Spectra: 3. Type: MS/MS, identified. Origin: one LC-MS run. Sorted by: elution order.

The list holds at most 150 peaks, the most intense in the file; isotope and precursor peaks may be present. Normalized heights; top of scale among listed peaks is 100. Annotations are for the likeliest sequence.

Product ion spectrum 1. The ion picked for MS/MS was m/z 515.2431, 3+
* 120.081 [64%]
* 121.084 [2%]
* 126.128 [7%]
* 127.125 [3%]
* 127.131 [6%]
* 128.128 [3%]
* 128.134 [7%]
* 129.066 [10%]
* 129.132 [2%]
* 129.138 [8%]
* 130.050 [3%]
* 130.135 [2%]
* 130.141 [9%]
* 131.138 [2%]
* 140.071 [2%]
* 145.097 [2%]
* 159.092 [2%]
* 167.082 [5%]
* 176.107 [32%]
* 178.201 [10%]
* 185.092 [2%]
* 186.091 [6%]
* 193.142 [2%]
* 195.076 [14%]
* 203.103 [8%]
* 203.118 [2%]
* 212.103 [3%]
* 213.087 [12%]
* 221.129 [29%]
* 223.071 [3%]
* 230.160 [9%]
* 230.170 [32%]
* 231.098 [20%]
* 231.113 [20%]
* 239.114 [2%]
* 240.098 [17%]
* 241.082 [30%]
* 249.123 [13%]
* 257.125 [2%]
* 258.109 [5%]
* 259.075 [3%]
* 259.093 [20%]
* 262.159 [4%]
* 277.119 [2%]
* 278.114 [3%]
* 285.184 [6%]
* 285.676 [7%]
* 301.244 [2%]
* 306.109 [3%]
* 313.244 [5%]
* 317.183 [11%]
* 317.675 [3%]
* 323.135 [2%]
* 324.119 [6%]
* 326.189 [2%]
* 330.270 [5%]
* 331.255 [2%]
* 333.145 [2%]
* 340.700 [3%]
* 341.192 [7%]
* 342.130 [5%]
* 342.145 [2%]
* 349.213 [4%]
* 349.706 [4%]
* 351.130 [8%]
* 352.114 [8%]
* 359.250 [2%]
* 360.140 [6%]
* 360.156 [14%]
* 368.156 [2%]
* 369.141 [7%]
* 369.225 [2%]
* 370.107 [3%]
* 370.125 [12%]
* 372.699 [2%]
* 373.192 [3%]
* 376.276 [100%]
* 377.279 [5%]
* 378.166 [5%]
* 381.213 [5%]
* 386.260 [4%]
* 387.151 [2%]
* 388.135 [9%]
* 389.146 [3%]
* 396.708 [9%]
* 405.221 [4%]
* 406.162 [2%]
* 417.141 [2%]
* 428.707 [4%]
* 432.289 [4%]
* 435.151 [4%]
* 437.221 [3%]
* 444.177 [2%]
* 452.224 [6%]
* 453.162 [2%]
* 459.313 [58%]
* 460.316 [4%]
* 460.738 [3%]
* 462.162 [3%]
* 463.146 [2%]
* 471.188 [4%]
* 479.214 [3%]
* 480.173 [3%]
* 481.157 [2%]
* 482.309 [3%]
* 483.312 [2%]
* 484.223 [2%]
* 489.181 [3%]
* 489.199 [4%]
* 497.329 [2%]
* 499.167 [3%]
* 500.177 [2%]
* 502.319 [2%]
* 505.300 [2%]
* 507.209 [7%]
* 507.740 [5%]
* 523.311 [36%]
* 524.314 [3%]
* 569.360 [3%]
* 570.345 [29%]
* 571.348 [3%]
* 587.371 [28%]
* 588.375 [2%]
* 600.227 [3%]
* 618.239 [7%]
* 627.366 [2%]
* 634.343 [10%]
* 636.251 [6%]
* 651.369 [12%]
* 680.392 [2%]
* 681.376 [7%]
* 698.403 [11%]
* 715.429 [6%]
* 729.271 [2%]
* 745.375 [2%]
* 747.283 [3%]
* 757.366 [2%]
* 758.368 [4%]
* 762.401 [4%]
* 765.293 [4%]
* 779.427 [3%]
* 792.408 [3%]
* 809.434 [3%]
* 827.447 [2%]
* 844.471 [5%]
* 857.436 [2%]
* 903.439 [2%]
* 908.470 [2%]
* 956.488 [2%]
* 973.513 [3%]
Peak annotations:
376.276  y1 +K(tmt)
523.311  y2 +M(ox)
262.159  y2++
651.369  y3 +Q
326.189  y3++
779.427  y4 +Q
908.470  y5 +E
249.123  b2 +FT
378.166  b3 +E
507.209  b4 +E
636.251  b5 +E
765.293  b6 +E
359.250  y1-NH3
459.313  y2-CH4SO
505.300  y2-H2O
230.160  y2-CH4SO++
587.371  y3-CH4SO
634.343  y3-NH3
317.675  y3-NH3++
715.429  y4-CH4SO
762.401  y4-NH3
844.471  y5-CH4SO
973.513  y6-CH4SO
231.113  b2-H2O
360.156  b3-H2O
489.199  b4-H2O
618.239  b5-H2O
747.283  b6-H2O
221.129  a2
479.214  a4
342.130  TEE-H2O internal
360.140  TEE internal
369.141  EEQ-H2O internal
370.125  EEE-H2O internal
387.151  EEQ internal
388.135  EEE internal
489.181  TEEE internal
120.081  immonium F
230.170  cleaved tag
126.128  reporter ion
127.125  reporter ion
127.131  reporter ion
128.128  reporter ion
128.134  reporter ion
129.132  reporter ion
129.138  reporter ion
130.135  reporter ion
130.141  reporter ion
131.138  reporter ion
121.084  immonium F iso1
377.279  y1 iso1
460.316  y2-CH4SO iso1
524.314  y2 iso1
588.375  y3-CH4SO iso1
Peptide candidates:
- FTEEEEQQM(ox)K(tmt) (99%)

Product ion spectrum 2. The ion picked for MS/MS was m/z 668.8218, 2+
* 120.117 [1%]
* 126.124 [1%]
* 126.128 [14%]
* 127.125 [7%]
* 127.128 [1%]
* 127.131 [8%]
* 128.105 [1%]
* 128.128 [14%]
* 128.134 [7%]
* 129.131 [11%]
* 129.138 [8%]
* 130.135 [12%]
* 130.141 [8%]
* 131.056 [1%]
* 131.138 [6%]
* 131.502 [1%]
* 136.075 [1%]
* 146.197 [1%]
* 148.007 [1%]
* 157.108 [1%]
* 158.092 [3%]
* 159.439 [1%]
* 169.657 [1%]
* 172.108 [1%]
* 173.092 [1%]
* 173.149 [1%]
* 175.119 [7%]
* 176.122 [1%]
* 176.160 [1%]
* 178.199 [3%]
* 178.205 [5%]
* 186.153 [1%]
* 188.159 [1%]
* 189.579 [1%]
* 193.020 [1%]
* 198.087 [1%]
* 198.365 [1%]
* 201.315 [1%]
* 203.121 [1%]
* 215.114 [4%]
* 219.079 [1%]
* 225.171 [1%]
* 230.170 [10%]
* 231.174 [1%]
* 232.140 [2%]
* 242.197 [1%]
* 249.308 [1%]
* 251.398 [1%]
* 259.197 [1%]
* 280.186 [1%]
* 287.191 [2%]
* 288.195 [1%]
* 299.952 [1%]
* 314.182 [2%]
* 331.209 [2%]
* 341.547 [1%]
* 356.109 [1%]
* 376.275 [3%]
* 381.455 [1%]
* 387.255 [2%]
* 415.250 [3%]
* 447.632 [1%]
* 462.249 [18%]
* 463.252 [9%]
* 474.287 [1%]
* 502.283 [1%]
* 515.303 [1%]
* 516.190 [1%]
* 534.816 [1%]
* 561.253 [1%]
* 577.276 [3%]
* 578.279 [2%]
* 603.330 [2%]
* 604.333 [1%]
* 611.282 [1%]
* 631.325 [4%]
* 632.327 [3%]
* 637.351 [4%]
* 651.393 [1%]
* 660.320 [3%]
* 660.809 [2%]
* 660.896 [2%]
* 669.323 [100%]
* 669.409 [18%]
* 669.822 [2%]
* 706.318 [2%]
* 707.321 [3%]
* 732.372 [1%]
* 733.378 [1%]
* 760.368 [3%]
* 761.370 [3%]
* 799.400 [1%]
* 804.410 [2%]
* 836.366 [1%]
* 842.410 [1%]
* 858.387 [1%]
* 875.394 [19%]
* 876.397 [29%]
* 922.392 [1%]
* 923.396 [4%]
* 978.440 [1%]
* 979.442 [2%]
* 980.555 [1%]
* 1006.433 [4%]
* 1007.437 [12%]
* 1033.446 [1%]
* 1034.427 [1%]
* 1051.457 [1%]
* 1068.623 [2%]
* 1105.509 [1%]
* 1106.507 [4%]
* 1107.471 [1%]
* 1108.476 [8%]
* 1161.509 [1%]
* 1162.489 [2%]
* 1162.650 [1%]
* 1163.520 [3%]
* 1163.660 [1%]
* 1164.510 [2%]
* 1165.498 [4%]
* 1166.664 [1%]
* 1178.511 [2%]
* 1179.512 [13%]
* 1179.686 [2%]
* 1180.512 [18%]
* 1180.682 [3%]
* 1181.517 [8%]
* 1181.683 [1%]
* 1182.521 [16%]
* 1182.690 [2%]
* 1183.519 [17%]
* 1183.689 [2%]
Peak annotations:
175.119  y1 +R
232.140  y2 +G
331.209  y3 +V
462.249  y4 +M
577.276  y5 +D
706.318  y6 +E
922.392  y8 +SE
287.191  b1 +(tmt)-G
415.250  b2 +Q
502.283  b3 +S
631.325  b4 +E
760.368  b5 +E
875.394  b6 +D
1006.433  b7 +M
1105.509  b8 +V
157.108  y1-H2O
158.092  y1-NH3
215.114  y2-NH3
314.182  y3-NH3
259.197  a1
387.255  a2
474.287  a3
603.330  a4
732.372  a5
978.440  a7
230.170  cleaved tag
126.124  reporter ion
126.128  reporter ion
127.125  reporter ion
127.128  reporter ion
127.131  reporter ion
128.128  reporter ion
128.134  reporter ion
129.131  reporter ion
129.138  reporter ion
130.135  reporter ion
130.141  reporter ion
131.138  reporter ion
176.122  y1 iso1
231.174  cleaved tag iso1
288.195  b1 iso1
463.252  y4 iso1
604.333  a4 iso1
632.327  b4 iso1
733.378  a5 iso1
Peptide candidates:
- (tmt)-GQSEEDMVGR (99%)

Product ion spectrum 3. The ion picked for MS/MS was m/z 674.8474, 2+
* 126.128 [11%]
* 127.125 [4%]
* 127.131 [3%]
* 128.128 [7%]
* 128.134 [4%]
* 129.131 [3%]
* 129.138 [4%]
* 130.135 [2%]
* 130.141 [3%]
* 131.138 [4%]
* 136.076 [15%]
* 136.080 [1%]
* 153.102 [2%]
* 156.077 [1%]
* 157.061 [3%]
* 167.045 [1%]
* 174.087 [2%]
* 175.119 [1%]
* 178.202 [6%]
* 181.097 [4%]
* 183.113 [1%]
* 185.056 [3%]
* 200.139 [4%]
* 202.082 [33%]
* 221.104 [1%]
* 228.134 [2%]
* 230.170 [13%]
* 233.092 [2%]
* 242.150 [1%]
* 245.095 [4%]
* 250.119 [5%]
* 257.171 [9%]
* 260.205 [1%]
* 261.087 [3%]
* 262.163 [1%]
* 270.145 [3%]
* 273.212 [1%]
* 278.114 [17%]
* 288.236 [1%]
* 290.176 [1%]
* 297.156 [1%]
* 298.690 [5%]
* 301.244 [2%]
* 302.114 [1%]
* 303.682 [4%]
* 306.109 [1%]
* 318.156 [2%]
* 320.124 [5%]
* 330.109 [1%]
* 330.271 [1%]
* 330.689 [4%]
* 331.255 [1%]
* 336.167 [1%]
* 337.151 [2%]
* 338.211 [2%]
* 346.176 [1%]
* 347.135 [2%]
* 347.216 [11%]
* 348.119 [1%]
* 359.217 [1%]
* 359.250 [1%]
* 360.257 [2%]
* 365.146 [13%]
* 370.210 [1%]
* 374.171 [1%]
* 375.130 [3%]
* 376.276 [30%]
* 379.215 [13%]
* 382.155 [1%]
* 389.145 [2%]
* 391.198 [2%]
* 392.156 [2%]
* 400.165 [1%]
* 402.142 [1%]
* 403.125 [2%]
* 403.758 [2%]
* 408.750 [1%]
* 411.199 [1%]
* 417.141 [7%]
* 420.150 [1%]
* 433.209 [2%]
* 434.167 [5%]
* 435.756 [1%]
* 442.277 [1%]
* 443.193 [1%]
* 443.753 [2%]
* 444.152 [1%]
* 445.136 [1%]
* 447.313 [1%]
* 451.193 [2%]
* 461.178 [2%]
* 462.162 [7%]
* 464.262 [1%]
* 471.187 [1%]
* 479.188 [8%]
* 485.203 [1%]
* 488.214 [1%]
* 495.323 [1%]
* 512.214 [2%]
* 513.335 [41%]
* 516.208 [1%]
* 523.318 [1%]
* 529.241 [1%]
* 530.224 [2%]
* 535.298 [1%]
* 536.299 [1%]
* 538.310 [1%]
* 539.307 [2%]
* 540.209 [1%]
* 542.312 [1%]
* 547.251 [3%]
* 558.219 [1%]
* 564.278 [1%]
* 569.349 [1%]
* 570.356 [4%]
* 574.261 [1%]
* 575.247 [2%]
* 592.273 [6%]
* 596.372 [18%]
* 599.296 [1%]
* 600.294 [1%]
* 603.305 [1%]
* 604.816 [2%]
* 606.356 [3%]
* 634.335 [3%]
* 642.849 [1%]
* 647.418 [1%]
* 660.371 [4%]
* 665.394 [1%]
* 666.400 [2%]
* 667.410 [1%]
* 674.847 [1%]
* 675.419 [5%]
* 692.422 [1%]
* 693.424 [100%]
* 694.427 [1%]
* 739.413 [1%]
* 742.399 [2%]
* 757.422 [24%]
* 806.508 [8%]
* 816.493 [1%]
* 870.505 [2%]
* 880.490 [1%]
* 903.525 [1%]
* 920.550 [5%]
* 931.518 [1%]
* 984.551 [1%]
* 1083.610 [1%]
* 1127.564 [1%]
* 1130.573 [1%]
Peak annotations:
376.276  y1 +K(tmt)
513.335  y2 +H
660.371  y3 +M(ox)
757.422  y4 +P
379.215  y4++
870.505  y5 +L
435.756  y5++
984.551  y6 +N
202.082  b2 +SN
365.146  b3 +Y
479.188  b4 +N
592.273  b5 +L
359.250  y1-NH3
495.323  y2-H2O
596.372  y3-CH4SO
693.424  y4-CH4SO
739.413  y4-H2O
347.216  y4-CH4SO++
806.508  y5-CH4SO
403.758  y5-CH4SO++
920.550  y6-CH4SO
1083.610  y7-CH4SO
185.056  b2-NH3
347.135  b3-H2O
348.119  b3-NH3
461.178  b4-H2O
462.162  b4-NH3
574.261  b5-H2O
575.247  b5-NH3
174.087  a2
337.151  a3
451.193  a4
564.278  a5
642.849  prec-CH4SO++
674.847  prec++
382.155  PM(ox)H internal
391.198  YNL internal
392.156  NYN internal
136.076  immonium Y
230.170  cleaved tag
126.128  reporter ion
127.125  reporter ion
127.131  reporter ion
128.128  reporter ion
128.134  reporter ion
129.131  reporter ion
129.138  reporter ion
130.135  reporter ion
130.141  reporter ion
131.138  reporter ion
694.427  y4-CH4SO iso1
Peptide candidates:
- SNYNLPM(ox)HK(tmt) (99%)

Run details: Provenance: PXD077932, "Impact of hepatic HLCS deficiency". Organism: Mus musculus. The sample: run type: fraction series; material: liver; genotype: Hlcs floxed; time: 24 h fasted; tmt mix: eGFP-injected control and iCre-injected Hlcs liver knockout; fraction: 21. The protease here was trypsin. Acquisition: HCD on Orbitrap Fusion Lumos.